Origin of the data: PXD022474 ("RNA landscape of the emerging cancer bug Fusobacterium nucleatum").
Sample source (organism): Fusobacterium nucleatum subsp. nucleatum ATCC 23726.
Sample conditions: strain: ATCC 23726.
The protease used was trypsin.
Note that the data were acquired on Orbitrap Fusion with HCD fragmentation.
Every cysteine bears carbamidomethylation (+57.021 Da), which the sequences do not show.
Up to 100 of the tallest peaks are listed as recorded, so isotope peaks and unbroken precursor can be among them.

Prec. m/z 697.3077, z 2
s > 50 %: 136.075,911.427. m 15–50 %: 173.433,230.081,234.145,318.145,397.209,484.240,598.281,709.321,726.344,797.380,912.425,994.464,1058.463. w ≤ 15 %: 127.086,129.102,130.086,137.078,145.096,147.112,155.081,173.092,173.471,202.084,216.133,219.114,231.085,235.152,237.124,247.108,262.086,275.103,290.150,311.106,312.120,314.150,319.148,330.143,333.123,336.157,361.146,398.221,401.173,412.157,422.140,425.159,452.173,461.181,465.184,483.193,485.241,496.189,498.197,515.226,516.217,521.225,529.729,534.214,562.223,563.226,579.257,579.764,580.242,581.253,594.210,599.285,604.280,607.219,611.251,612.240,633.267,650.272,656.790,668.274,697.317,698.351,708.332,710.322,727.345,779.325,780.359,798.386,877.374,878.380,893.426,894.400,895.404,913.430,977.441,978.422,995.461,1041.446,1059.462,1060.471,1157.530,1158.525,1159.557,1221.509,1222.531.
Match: ATYM[+15.9949]NAQNSYSK
Assignment confidence: 99%
Modified residues: oxidation on M4
Molecular formula: C58H88N16O22S
Explained intensity: 74%
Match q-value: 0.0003
Observed mass: 1392.601 Da
Peak assignments: 129.10: y1-H2O | 130.09: y1-NH3 | 136.08: immonium Y | 137.08: immonium Y 13C | 145.10: a2 | 147.11: y1 | 155.08: b2-H2O | 173.09: b2 | 202.08: int(NS) | 216.13: y2-H2O | 234.15: y2 | 262.09: int(M[+15.9949]N) | 311.11: int(YM[+15.9949]) | 318.15: b3-H2O | 319.15: b3-H2O 13C | 330.14: int(QNS) | 333.12: int(M[+15.9949]NA) | 336.16: b3 | 397.21: y3 | 412.16: int(TYM[+15.9949]) | 461.18: int(M[+15.9949]NAQ) | 465.18: b4-H2O | 483.19: b4 | 484.24: y4 | 485.24: y4 13C | 496.19: int(YM[+15.9949]NA) | 521.23: y9-NH3²⁺ | 529.73: y9²⁺ | 581.25: y5-NH3 | 598.28: y5 | 599.29: y5 13C | 650.27: b6-H2O | 668.27: b6 | 708.33: y6-H2O | 709.32: y6-NH3 | 710.32: y6-NH3 13C | 726.34: y6 | 727.35: y6 13C | 780.36: y7-NH3 | 797.38: y7 | 798.39: y7 13C | 893.43: y8-H2O | 894.40: y8-NH3 | 895.40: y8-NH3 13C | 911.43: y8 | 912.43: y8 13C | 913.43: y8 13C2 | 994.46: y9-CH4SO | 995.46: y9-CH4SO 13C | 1041.45: y9-NH3 | 1058.46: y9 | 1059.46: y9 13C | 1060.47: y9 13C2 | 1157.53: y10-CH4SO | 1158.53: y10-CH4SO 13C | 1221.51: y10